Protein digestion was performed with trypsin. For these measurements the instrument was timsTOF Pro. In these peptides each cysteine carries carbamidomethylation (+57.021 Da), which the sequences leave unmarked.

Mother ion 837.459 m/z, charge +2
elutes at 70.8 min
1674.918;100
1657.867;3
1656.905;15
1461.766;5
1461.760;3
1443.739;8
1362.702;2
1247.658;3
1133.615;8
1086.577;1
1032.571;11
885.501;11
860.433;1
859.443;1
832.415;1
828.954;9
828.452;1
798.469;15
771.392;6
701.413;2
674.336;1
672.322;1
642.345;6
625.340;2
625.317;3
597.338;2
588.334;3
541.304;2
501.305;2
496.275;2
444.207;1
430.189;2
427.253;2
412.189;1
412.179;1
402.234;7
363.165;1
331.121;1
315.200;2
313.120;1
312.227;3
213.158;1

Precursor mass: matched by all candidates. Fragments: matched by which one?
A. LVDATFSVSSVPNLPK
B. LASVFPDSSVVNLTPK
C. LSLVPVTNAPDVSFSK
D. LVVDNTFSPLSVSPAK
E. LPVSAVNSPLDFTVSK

LVVDNTFSPLSVSPAK, option D. The b and y ion matches total 2 for A, 0 for B, 0 for C, 18 for D and 0 for E.

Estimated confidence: firm, 99%
Fragment annotation:
  315.200 y3
  402.234 y4
  501.305 y5
  588.334 y6
  701.413 y7
  798.469 y8
  885.501 y9
  1032.571 y10
  1133.615 y11
  1247.658 y12
  1362.702 y13
  1461.760 y14
  213.158 b2
  312.227 b3
  427.253 b4
  541.304 b5
  642.345 b6
  1086.577 b10
  1443.739 y14-H2O
  625.317 b6-NH3
  771.392 b7-H2O
  828.452 p-H2O++
  828.954 p-NH3++
  331.121 internal DNT
  363.165 internal NTF
  430.189 internal VDNT